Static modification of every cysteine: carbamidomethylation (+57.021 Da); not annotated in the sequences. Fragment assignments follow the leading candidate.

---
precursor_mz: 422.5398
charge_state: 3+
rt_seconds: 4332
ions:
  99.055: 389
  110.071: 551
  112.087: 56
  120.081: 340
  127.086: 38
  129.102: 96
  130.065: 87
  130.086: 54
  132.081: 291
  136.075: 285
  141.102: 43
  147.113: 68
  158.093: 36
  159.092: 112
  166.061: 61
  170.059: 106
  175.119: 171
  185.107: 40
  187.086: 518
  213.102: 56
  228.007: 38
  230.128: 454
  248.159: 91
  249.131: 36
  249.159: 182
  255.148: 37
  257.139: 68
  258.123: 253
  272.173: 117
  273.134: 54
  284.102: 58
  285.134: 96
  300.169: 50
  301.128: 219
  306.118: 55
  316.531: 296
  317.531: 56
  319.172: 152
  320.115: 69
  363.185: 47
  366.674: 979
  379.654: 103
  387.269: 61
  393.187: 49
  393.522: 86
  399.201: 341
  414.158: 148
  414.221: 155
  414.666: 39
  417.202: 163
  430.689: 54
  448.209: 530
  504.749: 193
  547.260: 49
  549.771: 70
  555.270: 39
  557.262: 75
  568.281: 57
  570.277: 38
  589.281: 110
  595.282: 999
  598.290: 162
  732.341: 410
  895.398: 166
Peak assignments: 175.119: y1 | 319.172: y3 | 448.209: y4 | 595.282: y5 | 732.341: y6 | 366.674: y6 2+ | 895.398: y7 | 504.749: y8 2+ | 258.123: b2 | 158.093: y1-NH3 | 230.128: a2 | 257.139: int HF-CO | 272.173: int WL-CO | 273.134: int YH-CO | 285.134: int HF | 300.169: int WL | 301.128: int YH | 110.071: H immonium | 112.087: R-NH3 immonium | 120.081: F immonium | 136.075: Y immonium | 159.092: W immonium
Sequence: AWLYHFESGR
Chance of being right: 99%
Modified residues: none
Monoisotopic mass: 1264.5989 Da
Error: -1.1 ppm
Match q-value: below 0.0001
Source protein: Acylaminoacyl-peptidase (BATR1942_13940, A0ABM5M0R1)
Measured neutral mass: 1264.598 Da
Order not shown by the fragments: A1-W2, S8-G9

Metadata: Biological source: Bacillus atrophaeus ATCC 9372. Recorded for this sample: strain: ATCC 9372; material: spores; extract: SDS-PAGE single band, trypsin digest. Enzyme: trypsin. Spectra from Q Exactive HF.